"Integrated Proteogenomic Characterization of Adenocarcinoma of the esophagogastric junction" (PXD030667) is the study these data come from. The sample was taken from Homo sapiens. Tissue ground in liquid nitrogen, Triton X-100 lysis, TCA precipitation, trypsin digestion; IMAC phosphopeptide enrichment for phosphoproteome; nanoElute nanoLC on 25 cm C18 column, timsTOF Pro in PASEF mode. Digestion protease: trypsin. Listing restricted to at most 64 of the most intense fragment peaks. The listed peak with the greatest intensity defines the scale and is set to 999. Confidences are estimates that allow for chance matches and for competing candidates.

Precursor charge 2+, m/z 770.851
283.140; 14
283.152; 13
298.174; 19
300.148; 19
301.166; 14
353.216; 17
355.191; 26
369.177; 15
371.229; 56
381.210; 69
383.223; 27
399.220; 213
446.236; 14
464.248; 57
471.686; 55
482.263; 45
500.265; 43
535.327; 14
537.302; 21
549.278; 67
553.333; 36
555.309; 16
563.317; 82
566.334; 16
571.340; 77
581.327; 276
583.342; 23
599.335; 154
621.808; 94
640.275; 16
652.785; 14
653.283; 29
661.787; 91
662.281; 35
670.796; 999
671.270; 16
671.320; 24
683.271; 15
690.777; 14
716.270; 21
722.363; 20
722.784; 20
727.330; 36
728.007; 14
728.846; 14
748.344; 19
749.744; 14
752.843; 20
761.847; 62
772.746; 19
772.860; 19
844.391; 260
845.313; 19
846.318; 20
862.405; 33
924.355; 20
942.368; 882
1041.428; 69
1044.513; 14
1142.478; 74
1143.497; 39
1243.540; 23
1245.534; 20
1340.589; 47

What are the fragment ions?
670.796 [y11++], 942.368 [y7+], 581.327 [b6-H2O+], 844.391 [y7-H3PO4+], 399.220 [b4+], 599.335 [b6+], 621.808 [y11-H3PO4++], 661.787 [y11-H2O++], 571.340 [a6+], 1142.478 [y9+], 381.210 [b4-H2O+], 1041.428 [y8+], 549.278 [y4+], 761.847 [p-H2O++], 371.229 [a4+], 471.686 [y7++], 1340.589 [y11+], 482.263 [b5-H2O+], 500.265 [b5+], 727.330 [y12++], 662.281 [y11-NH3++], 1243.540 [y10+], 716.270 [y5+], 846.318 [y6+ M+1], 924.355 [y7-H2O+], 845.313 [y6+], 298.174 [b3+], 1044.513 [y9-H3PO4+]

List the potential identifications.
  SLPTTVPES[Phospho]PNYR	99%

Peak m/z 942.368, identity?
The signal at m/z 942.368 is annotated y7+: the last 7 residues (PESPNYR), charge 1+.

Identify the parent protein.
La-related protein 1 (LARP1, Q6PKG0), residues 766 to 778.

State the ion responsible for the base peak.
m/z 670.796 is assigned as y11++, that is, the last 11 residues (PTTVPESPNYR), charge 2+.